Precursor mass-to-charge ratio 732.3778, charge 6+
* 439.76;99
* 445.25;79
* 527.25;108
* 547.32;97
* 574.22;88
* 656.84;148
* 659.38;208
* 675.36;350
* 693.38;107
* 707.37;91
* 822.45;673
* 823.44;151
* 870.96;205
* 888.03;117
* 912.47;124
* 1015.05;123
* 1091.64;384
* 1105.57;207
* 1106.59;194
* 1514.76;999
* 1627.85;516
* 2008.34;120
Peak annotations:
y6	675.36
y8^2 +TL	445.25
y10 +SE	1105.57
b6	659.38
b7 +Y	822.45
Suggested sequence: KVGIFNYITQFVNIHQEEEDENALKNPLSETLEGLTQK, 0.60
Measured neutral mass: 4388.223 Da

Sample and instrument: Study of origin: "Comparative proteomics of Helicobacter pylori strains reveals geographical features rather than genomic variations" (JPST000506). Experimental condition: organism: Helicobacter pylori. The peptides result from digestion with trypsin.